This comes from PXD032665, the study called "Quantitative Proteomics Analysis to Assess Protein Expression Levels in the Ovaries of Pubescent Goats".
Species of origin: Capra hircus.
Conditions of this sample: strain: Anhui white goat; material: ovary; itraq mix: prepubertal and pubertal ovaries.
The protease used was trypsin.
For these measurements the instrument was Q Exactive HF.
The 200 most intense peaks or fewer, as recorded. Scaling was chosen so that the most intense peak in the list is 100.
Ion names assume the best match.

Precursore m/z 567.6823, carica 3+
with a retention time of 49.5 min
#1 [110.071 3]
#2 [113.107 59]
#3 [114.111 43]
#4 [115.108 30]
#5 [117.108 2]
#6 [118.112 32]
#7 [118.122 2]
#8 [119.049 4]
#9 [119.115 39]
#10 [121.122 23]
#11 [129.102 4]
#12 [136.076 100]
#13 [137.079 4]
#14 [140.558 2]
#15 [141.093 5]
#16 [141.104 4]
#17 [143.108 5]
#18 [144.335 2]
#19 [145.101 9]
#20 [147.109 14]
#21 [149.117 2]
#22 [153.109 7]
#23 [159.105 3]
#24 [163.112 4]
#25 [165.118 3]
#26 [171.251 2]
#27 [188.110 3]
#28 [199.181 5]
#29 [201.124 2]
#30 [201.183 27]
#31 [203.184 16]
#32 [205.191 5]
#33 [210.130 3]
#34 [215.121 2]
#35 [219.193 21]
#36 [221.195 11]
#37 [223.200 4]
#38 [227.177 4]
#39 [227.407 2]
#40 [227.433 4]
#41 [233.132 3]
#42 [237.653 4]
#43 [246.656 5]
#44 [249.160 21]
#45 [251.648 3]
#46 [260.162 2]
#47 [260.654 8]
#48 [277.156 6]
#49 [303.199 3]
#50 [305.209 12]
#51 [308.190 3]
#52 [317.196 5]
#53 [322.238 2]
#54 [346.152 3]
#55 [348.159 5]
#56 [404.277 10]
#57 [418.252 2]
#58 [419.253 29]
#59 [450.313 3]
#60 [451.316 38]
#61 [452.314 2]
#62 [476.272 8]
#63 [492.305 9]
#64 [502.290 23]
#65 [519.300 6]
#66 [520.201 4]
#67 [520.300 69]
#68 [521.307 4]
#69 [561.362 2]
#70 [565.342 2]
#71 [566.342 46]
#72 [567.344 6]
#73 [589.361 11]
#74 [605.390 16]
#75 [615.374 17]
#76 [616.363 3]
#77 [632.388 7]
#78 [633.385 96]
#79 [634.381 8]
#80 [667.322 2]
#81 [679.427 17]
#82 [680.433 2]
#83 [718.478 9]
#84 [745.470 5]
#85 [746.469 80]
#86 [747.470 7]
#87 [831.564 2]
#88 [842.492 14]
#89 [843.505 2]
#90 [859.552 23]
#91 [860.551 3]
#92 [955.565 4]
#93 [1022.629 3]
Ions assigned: 451.316 is y1 +K(+304.21), 679.427 is y3 +LD, 842.492 is y4 +Y, 955.565 is y5 +I, 419.253 is b1 +(+304.21)-N, 520.300 is b2 +T, 633.385 is b3 +L, 746.469 is b4 +I, 859.552 is b5 +I, 502.290 is b2-H2O, 615.374 is b3-H2O, 616.363 is b3-NH3, 492.305 is a2, 605.390 is a3, 718.478 is a4, 199.181 is int. LI-CO, 227.177 is int. LI, 136.076 is immonium Y, 305.209 is cleaved tag, 113.107 is reporter ion, 114.111 is reporter ion, 115.108 is reporter ion, 117.108 is reporter ion, 118.112 is reporter ion, 118.122 is reporter ion, 119.115 is reporter ion, 121.122 is reporter ion, 137.079 is immonium Y isotope, 521.307 is b2 isotope, 680.433 is y3 isotope, 747.470 is b4 isotope, 860.551 is b5 isotope
Likeliest peptide: (+304.21)-NTLIIYLDK(+304.21)
Match probability: 99%
Alternative assignments: none close
Modified residues: an iTRAQ 8-plex tag on the N-terminus and an iTRAQ 8-plex tag on K9
Theoretical neutral mass: 1700.0334 Da
Bonds covered: 7 of 8
Residues the ladder does not order: L7-D8